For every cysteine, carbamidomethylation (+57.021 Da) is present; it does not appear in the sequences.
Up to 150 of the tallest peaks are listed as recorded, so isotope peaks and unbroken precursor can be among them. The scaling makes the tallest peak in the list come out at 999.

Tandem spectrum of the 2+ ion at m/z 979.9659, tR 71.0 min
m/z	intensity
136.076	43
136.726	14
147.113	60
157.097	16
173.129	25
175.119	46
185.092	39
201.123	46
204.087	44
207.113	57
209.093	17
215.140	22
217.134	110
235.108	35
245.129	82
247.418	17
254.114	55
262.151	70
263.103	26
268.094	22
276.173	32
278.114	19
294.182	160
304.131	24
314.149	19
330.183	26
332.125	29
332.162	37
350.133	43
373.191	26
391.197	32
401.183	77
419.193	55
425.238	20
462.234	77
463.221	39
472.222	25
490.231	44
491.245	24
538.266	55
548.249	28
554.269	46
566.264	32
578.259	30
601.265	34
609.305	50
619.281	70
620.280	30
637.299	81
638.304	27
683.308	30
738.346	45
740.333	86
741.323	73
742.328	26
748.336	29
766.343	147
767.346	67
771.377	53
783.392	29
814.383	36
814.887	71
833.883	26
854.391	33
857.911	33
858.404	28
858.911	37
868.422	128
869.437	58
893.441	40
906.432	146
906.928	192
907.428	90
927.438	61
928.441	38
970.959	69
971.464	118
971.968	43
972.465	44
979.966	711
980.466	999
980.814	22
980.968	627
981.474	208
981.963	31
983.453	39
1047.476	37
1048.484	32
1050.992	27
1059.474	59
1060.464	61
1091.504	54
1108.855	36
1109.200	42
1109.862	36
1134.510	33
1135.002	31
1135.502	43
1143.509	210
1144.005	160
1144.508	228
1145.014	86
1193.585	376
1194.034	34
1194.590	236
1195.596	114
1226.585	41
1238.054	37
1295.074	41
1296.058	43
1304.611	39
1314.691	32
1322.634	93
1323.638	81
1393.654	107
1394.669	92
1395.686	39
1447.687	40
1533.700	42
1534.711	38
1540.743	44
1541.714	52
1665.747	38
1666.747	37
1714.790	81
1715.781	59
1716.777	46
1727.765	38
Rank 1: FPSSFAEPLDKGEMEFK
Confidence in the match: 0.99
Alternatives: none close
Mods: none
Formula: C90H131N19O28S
Calculated monoisotopic mass: 1957.9132 Da
Precursor error: +2.1 ppm
Share of listed intensity explained: 69%
Bonds covered: 14 of 16
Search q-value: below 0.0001
Protein: Microtubule-associated protein 2 (Map2, P20357)
Organism: Mus musculus
Measured neutral mass: 1957.917 Da
Ions assigned: y1 = 147.113; y2 = 294.182; y4 = 554.269; y5 = 683.308; y6 = 740.333; y7 = 868.422; y8 = 983.453; y10 = 1193.585; y11 = 1322.634; y12 = 1393.654; y13 = 1540.743; y14²⁺ = 814.383; y15 = 1714.790; y15²⁺ = 857.911; y16²⁺ = 906.432; b2 = 245.129; b3 = 332.162; b4 = 419.193; b5 = 566.264; b6 = 637.299; b7 = 766.343; b10 = 1091.504; b15 = 1665.747; y2-H2O = 276.173; y11-H2O = 1304.611; b3-H2O = 314.149; b4-H2O = 401.183; b5-H2O = 548.249; b6-H2O = 619.281; b7-H2O = 748.336; a2 = 217.134; a4 = 391.197; a5 = 538.266; a6 = 609.305; a7 = 738.346; precursor-H2O²⁺ = 970.959; precursor-NH3²⁺ = 971.464; precursor²⁺ = 979.966; int(PS-CO) = 157.097; int(PS) = 185.092; int(SF-CO) = 207.113; int(SF) = 235.108; int(PSSFA) = 490.231; b6-H2O iso1 = 620.280; b6 iso1 = 638.304; b7 iso1 = 767.346; y14²⁺ iso1 = 814.887; y16²⁺ iso1 = 906.928; y16²⁺ iso2 = 907.428; precursor-NH3²⁺ iso1 = 971.968; precursor-NH3²⁺ iso2 = 972.465; precursor²⁺ iso1 = 980.466; precursor²⁺ iso2 = 980.968; precursor²⁺ iso3 = 981.474; y10 iso1 = 1194.590; y10 iso2 = 1195.596; y11 iso1 = 1323.638; y12 iso1 = 1394.669; b15 iso1 = 1666.747; y15 iso1 = 1715.781; y15 iso2 = 1716.777

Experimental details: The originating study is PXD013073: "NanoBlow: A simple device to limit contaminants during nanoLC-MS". The origin of the sample is Mus musculus. The sample: material: brain tryptic digest; dose: 100 ng peptide injected. Digestion protease: trypsin. Precursors were fragmented using HCD; instrument: Q Exactive.